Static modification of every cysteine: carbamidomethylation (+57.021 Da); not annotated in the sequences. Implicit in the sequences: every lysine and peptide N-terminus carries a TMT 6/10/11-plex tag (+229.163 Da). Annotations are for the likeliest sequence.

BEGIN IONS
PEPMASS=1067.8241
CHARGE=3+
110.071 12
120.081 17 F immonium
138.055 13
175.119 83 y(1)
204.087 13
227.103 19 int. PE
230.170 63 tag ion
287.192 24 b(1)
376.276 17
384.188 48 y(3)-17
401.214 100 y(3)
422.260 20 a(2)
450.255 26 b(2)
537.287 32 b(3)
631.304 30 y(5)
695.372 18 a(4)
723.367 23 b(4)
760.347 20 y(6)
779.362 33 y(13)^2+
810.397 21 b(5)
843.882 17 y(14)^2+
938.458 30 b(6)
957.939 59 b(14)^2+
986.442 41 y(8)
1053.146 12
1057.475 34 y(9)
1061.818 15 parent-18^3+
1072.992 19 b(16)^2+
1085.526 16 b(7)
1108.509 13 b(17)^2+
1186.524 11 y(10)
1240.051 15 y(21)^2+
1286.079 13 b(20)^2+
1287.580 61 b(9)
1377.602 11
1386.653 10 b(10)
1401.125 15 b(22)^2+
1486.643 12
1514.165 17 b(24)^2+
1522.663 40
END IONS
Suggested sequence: GYSWSQFSDVEENRTEAPEETEPER
Confidence: very strong, 99%
Close rivals: none found
Precursor error: +4.1 ppm | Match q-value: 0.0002 | Order not fixed by the main ion series: S8-D9, N13-R14, P18-E19, T21-E22, P23-E24

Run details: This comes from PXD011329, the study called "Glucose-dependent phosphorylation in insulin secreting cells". Sample origin: Rattus norvegicus. The peptides result from digestion with trypsin. Tandem mass spectra were obtained on LTQ Orbitrap Elite.